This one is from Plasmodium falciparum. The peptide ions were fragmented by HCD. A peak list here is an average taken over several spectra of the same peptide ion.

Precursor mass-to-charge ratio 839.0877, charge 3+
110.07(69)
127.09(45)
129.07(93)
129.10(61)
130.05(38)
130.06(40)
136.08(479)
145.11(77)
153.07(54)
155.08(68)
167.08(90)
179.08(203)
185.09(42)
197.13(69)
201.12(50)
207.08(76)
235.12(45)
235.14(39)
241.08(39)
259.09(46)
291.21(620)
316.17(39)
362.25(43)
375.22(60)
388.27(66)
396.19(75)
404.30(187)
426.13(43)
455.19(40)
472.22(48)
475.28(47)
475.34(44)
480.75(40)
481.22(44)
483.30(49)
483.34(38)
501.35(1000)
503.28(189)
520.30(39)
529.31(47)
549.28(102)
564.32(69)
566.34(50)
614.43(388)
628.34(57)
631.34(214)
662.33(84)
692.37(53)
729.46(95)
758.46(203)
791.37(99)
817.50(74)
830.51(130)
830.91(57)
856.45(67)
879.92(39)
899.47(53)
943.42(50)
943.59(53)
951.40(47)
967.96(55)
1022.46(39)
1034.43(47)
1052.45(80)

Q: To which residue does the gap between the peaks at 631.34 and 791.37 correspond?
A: It works out to 160.03, which fits cysteine (C) with carbamidomethylation (residue mass 160.03).

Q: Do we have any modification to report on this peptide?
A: Yes. What should be reported: an iTRAQ 4-plex tag on the N-terminus, carbamidomethylation on C5, carbamidomethylation on C6 and an iTRAQ 4-plex tag on K18.

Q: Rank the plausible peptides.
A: [iTRAQ4plex]-MVQQC[Carbamidomethyl]C[Carbamidomethyl]TYVEEITDLPIK[iTRAQ4plex]
Confidence: confident
Other contenders: n/a

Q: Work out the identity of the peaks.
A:
136.08	imm Y
145.11	whole tag
241.08	int. EE-18
259.09	int. EE
291.21	y1
375.22	b2
404.30	y2
475.28	a3
483.34	y3-18
501.35	y3
503.28	b3
614.43	y4
631.34	b4
729.46	y5
791.37	b5
830.51	y6
943.59	y7
951.40	b6
1034.43	b7-18
1052.45	b7

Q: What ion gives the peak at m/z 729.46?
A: mz=729.46; ion=y5; description=the last 5 residues (DLPIK), charge 1+

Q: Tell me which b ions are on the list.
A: b2, b3, b4, b5, b6 and b7.

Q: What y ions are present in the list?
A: y1, y2, y3, y4, y5, y6 and y7.